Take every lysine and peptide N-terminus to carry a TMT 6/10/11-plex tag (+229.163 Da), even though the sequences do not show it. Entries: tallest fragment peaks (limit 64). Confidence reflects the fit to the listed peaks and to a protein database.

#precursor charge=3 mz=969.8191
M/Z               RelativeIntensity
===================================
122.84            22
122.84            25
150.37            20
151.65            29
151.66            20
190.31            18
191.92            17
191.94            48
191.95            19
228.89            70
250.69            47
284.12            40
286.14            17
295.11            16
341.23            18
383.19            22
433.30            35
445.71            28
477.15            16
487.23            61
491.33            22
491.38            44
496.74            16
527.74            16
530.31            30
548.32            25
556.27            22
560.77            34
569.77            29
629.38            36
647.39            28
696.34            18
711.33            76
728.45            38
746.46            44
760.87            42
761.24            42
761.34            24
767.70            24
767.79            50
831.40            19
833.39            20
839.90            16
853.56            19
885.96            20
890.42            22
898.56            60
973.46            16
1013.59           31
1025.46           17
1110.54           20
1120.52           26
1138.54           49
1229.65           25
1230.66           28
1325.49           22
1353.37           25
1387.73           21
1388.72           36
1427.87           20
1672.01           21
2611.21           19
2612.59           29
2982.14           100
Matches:
* YDSTHGTFPGEVSATDN(-17.03)GIVVDGK | medium
Ion assignments:
ion	m/z
int PGE	284.12
int GEV	286.14
int PGEV	383.19
y2	433.30
b6++	445.71
b7-H2O++	487.23
y3-H2O	530.31
y3	548.32
b8-H2O++	560.77
b8++	569.77
y4-H2O	629.38
y4	647.39
b4	696.34
b11++	711.33
y5-H2O	728.45
y5	746.46
b12++	760.87
b5	833.39
b14++	839.90
b6	890.42
y7-H2O	898.56
b7-H2O	973.46
y8	1013.59
a8	1110.54
b8-H2O	1120.52
b8	1138.54
y10	1229.65
y10 iso1	1230.66
y12	1387.73

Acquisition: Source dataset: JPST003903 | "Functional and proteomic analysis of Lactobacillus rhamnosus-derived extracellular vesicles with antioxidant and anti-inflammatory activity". Species: Lacticaseibacillus rhamnosus. The sample: strain: BS-Pro-8 (KCTC 15876BP); material: bacterial vesicles (extracellular vesicles and cell-derived vesicles, pooled); method: TMT 6-plex, nano-LC C18, Orbitrap Exploris 480; tmt channels: extracellular vesicles and cell-derived vesicles. The protease used was trypsin. MS/MS fragmentation: HCD.